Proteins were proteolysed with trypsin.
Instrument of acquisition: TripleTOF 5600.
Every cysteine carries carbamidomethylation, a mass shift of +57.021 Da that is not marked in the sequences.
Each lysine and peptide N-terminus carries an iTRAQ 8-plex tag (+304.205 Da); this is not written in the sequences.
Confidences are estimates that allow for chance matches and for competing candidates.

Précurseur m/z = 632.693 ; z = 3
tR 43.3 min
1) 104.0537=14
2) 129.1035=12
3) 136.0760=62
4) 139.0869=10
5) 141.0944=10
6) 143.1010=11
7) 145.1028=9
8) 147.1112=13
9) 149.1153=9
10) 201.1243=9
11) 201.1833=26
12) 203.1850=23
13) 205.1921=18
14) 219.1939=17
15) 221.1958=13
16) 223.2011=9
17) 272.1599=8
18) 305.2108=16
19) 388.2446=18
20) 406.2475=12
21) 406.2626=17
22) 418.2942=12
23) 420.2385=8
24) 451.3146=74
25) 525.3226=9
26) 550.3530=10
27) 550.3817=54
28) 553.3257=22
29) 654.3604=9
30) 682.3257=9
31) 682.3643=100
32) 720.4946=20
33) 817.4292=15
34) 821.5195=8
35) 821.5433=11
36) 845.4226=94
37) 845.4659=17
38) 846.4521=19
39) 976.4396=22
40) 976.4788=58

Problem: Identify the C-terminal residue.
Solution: Residue: lysine (K).

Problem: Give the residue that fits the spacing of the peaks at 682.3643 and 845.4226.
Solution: A gap of 163.0583 fits tyrosine (Y), residue mass 163.0633.

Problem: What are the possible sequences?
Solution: TFEYMVTGIVK (high, 99%)

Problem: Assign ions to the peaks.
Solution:
451.3146	y1
550.3817	y2
720.4946	y4
821.5433	y5
406.2626	b1
553.3257	b2
682.3643	b3
845.4226	b4
976.4788	b5
525.3226	a2
654.3604	a3
201.1243	int VT
272.1599	int TGI
104.0537	immonium M
136.0760	immonium Y
305.2108	whole tag

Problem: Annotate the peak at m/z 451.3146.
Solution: The peak at m/z 451.3146 is assigned to y1, which represents the last residue (K), charge 1+.

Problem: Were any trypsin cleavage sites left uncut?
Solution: Zero.

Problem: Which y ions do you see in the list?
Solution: y1, y2, y4 and y5.